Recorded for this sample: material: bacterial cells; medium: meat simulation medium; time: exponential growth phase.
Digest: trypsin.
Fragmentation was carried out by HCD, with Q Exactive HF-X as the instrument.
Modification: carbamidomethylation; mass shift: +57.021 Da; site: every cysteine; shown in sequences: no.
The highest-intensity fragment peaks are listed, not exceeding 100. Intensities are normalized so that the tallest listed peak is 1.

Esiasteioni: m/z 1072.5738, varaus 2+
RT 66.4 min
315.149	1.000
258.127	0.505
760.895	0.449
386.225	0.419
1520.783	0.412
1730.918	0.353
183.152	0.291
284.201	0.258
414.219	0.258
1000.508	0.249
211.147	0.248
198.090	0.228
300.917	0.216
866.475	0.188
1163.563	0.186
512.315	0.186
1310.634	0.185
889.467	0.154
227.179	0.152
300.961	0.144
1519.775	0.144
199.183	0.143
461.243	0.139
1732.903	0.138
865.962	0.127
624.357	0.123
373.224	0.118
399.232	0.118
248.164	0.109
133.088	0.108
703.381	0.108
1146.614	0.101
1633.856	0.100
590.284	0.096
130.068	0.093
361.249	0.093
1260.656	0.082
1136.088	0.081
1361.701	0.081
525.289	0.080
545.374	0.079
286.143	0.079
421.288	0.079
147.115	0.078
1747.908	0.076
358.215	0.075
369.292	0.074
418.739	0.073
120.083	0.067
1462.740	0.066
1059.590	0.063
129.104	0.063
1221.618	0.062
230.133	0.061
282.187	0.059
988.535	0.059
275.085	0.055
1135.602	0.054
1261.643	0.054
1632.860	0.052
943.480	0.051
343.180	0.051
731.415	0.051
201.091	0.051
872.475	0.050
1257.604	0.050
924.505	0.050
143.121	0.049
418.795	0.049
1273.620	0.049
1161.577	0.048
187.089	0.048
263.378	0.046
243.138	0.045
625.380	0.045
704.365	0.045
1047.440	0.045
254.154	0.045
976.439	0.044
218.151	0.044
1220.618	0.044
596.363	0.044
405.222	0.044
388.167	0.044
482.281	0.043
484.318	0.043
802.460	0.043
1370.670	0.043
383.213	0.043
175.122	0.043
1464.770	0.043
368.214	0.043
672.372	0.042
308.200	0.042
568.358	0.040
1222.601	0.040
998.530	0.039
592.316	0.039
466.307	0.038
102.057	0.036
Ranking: {"AWGVPLPIFYGEN(-17.03)GDAIITK": "likely, 70%", "anything else": "long shot, 30%"}
Peaks accounted for:
- y(1), 147.12
- y(2), 248.16
- y(3), 361.25
- y(5), 545.37
- y(9), 943.48
- y(10), 1000.51
- y(11), 1163.56
- y(12), 1310.63
- y(14), 1520.78
- y(14)²⁺, 760.90
- y(15), 1633.86
- y(16), 1730.92
- y(16)²⁺, 865.96
- b(2), 258.13
- b(3), 315.15
- b(4), 414.22
- b(6), 624.36
- y(1)-H2O, 129.10
- a(2), 230.13
- a(4), 386.23
- a(6), 596.36
- PL-CO internal, 183.15
- II-CO internal, 199.18
- PL internal, 211.15
- II internal, 227.18
- GVP internal, 254.15
- PLP internal, 308.20
- WGV internal, 343.18
- PIF internal, 358.22
- PLPI internal, 421.29
- PLPIF internal, 568.36
- Imm-E, 102.06
- Imm-F, 120.08